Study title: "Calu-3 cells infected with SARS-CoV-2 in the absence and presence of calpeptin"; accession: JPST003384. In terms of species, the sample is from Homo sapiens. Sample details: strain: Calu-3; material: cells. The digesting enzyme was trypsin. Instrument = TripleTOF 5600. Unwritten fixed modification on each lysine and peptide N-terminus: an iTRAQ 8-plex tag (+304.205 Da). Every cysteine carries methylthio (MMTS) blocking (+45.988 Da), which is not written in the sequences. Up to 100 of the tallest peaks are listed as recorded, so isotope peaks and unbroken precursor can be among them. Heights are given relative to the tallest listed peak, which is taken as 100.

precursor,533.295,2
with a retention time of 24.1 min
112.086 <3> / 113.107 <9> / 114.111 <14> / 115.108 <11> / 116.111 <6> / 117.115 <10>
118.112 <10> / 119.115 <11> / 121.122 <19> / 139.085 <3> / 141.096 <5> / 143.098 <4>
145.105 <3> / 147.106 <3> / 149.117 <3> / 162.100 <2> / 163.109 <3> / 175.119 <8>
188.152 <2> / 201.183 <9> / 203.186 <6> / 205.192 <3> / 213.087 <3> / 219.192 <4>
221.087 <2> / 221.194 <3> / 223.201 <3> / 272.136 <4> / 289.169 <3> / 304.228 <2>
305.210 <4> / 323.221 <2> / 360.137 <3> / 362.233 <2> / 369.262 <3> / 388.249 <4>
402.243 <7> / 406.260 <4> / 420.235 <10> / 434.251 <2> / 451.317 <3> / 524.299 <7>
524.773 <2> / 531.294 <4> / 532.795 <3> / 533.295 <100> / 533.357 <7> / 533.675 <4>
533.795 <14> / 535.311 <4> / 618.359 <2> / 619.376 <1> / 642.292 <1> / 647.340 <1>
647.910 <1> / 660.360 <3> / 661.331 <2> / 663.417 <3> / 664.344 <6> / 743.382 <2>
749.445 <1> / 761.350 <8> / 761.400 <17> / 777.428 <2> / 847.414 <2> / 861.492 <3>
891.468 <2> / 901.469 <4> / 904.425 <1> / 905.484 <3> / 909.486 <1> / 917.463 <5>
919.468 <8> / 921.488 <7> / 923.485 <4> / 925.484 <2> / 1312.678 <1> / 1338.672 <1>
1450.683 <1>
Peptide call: TEEAVGR
Posterior probability: 0.75
Precursor neutral mass: 1064.575 Da
Annotation: Imm-R-NH3 = 112.086; reporter = 113.107; reporter = 114.111; reporter = 115.108; reporter = 116.111; reporter = 117.115; reporter = 118.112; reporter = 119.115; reporter = 121.122; y_1 = 175.119; intact tag = 305.210; y_4 = 402.243; b_1 = 406.260; p-H2O^2 = 524.299; p-NH3^2 = 524.773; y_5 = 531.294; p^2 = 533.295; p^2 iso1 = 533.795; b_2 = 535.311; b_3 = 664.344; b_6 = 891.468